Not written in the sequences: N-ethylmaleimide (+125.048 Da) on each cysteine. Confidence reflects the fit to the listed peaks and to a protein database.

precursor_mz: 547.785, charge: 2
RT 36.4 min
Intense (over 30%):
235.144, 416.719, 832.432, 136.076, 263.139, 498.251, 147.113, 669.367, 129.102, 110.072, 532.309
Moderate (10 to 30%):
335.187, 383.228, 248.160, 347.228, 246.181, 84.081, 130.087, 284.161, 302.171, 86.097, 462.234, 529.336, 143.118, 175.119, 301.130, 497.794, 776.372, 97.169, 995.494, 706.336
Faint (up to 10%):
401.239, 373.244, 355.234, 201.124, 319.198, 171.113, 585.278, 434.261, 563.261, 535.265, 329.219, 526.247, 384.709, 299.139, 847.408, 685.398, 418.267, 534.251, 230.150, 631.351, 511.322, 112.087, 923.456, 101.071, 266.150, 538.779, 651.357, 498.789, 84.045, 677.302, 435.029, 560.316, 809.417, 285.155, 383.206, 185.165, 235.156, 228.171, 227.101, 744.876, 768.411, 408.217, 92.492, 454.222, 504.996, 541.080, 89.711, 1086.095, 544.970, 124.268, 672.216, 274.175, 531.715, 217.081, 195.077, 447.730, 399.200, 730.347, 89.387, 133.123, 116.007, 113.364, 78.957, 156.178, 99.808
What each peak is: y1 +K 147.11 | y2 +T 248.16 | y3 +A 319.20 | y4 +V 418.27 | y5 +N 532.31 | y6 +H 669.37 | y6(2+) 335.19 | y7 +Y 832.43 | y7(2+) 416.72 | y8 +Y 995.49 | y8(2+) 498.25 | b2 +VY 263.14 | b4 +YH 563.26 | b5 +N 677.30 | b6 +V 776.37 | b7 +A 847.41 | y1-H2O 129.10 | y1-NH3 130.09 | y2-H2O 230.15 | y3-NH3 302.17 | y4-NH3 401.24 | y4-NH3(2+) 201.12 | y6-H2O 651.36 | a2 235.14 | a4 535.27 | prec-H2O(2+) 538.78 | internal VA-CO 143.12 | internal VA 171.11 | internal NVA 285.16 | internal YH 301.13 | K-NH3 immonium 84.08 | H immonium 110.07 | Y immonium 136.08
Ranking:
- VYYHNVATK | 99%
Chemical formula: C51H75N13O14
Monoisotopic mass: 1093.5556 Da
Matched intensity: 69%
Backbone bonds with an ion: 8 of 8
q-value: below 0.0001
Protein: LD24714p (Prp40, Q9VQK5)
Protein positions: 107-115
Species: Drosophila melanogaster
Observed mass: 1093.555 Da
Residues the ladder does not order: none

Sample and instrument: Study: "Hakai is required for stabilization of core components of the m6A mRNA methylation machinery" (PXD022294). The sample originates from Drosophila melanogaster. Experimental condition: strain: S2R+; material: cells; genotype: control knockdown (lacZ dsRNA). Proteolytic enzyme: trypsin. These are HCD spectra acquired on Q Exactive Plus.